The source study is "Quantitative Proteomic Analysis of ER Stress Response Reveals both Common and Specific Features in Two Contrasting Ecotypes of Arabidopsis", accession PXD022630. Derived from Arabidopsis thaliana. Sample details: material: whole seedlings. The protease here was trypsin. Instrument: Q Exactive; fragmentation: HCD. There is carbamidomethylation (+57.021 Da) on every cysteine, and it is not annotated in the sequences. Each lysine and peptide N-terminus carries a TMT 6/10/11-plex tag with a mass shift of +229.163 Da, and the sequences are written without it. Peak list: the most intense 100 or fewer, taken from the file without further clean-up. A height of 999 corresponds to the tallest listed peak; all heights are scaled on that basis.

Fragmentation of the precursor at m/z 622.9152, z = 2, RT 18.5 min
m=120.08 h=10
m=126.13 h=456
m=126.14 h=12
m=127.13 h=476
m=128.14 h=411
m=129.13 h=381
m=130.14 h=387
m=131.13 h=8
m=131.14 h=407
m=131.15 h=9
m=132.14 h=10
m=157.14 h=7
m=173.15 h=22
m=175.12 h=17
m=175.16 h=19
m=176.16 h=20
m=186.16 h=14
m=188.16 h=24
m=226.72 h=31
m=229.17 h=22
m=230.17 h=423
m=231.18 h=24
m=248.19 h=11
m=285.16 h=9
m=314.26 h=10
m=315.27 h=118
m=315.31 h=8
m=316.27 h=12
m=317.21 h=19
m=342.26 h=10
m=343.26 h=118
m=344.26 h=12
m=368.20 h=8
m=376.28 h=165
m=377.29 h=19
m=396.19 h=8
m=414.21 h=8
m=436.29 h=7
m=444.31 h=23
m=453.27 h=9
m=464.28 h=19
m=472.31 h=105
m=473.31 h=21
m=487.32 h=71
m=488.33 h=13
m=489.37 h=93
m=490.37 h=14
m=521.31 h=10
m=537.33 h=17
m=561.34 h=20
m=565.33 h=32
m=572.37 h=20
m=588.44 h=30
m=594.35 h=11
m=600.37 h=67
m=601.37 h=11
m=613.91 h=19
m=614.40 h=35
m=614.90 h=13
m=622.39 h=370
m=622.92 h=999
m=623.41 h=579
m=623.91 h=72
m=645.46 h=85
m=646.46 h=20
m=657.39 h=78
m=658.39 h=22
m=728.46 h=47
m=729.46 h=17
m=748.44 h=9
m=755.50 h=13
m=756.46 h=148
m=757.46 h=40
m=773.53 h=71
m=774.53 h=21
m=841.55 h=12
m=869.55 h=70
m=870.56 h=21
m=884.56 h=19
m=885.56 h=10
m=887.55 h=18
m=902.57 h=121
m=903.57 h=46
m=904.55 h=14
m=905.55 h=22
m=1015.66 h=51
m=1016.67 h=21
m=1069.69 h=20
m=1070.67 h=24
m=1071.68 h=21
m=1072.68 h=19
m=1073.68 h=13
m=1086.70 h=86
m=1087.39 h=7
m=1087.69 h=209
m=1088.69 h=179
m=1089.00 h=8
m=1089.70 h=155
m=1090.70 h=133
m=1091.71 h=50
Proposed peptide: IEQGVIK
Match confidence: 0.99
Modified residues: only the fixed ones
Formula: C51[13C]8H103N11[15N]2O15
Theoretical neutral mass: 1243.7906 Da
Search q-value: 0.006
Measured neutral mass: 1243.816 Da
Order not fixed by the main ion series: none
Interpreted peaks: 376.28 is y1; 489.37 is y2; 588.44 is y3; 645.46 is y4; 773.53 is y5; 902.57 is y6; 343.26 is b1; 472.31 is b2; 600.37 is b3; 657.39 is b4; 756.46 is b5; 869.55 is b6; 884.56 is y6-H2O; 315.27 is a1; 444.31 is a2; 572.37 is a3; 728.46 is a5; 841.55 is a6; 613.91 is prec-H2O²⁺; 614.40 is prec-NH3²⁺; 622.92 is prec²⁺; 285.16 is internal QGV; 414.21 is internal EQGV; 230.17 is cleaved tag; 126.13 is tag reporter; 127.13 is tag reporter; 128.14 is tag reporter; 129.13 is tag reporter; 130.14 is tag reporter; 131.14 is tag reporter; 132.14 is tag reporter iso1; 231.18 is cleaved tag iso1; 316.27 is a1 iso1; 344.26 is b1 iso1; 377.29 is y1 iso1; 473.31 is b2 iso1; 490.37 is y2 iso1; 601.37 is b3 iso1; 614.90 is prec-NH3²⁺ iso1; 623.41 is prec²⁺ iso1; 623.91 is prec²⁺ iso2; 646.46 is y4 iso1; 658.39 is b4 iso1; 729.46 is a5 iso1; 757.46 is b5 iso1; 774.53 is y5 iso1; 870.56 is b6 iso1; 885.56 is y6-H2O iso1; 903.57 is y6 iso1